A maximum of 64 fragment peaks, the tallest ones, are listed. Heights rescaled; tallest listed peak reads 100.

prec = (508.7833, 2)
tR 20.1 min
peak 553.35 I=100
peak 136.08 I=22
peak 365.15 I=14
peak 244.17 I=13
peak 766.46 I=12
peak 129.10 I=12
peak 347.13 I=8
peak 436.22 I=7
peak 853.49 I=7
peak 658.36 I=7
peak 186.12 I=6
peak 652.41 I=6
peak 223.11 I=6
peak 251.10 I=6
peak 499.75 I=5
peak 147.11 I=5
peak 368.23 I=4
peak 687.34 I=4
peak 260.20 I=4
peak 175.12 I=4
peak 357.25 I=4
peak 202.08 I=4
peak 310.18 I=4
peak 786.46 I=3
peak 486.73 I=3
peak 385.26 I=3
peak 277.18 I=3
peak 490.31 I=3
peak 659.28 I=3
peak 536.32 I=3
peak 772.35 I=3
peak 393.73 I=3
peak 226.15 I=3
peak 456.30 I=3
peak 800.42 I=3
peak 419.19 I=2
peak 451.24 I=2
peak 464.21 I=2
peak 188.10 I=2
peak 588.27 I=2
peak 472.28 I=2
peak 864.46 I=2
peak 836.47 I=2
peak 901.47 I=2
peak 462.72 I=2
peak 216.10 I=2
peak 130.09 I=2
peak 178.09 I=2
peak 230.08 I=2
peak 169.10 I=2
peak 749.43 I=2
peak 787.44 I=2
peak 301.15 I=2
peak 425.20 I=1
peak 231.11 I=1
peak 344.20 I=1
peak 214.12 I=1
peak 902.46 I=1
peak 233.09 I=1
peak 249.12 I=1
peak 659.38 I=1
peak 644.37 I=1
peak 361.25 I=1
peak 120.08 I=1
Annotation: 175.12 = y1, 553.35 = y5, 277.18 = y5++, 652.41 = y6, 766.46 = y7, 853.49 = y8, 251.10 = b2, 365.15 = b3, 464.21 = b4, 368.23 = y3-NH3, 536.32 = y5-NH3, 749.43 = y7-NH3, 836.47 = y8-NH3, 233.09 = b2-H2O, 347.13 = b3-H2O, 223.11 = a2, 436.22 = a4, 169.10 = int(PA), 186.12 = int(NV-CO), 202.08 = int(SN), 214.12 = int(NV), 301.15 = int(SNV), 136.08 = immonium Y
Interpretation: YSNVPAPLR
Estimated confidence: secure
Other candidates: none
PTMs: none
Elemental formula: C46H73N13O13
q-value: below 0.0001
From protein: Na(+)-translocating NADH-quinone reductase subunit E (nqrE, F0RB61)
Residues: 173-181
Further peaks fit a co-eluting peptide: NDKWDLPK, 2+, precursor 508.26. Ions: 147.11 = y1, 230.08 = b2, 244.17 = y2, 357.25 = y3, 472.28 = y4, 658.36 = y5, 659.28 = b5

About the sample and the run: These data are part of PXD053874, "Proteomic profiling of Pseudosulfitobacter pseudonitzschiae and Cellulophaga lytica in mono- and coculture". Species listed for the study: Cellulophaga lytica and Pseudosulfitobacter pseudonitzschiae. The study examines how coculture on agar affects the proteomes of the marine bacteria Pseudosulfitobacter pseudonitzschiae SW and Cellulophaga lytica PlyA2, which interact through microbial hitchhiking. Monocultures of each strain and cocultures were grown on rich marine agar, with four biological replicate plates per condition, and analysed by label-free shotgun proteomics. Recorded for this sample: material: cells from agar colonies; medium: RMAR agar (1.2% agar). Digestion was done with trypsin. MS/MS on Orbitrap Exploris 480, fragmentation by HCD.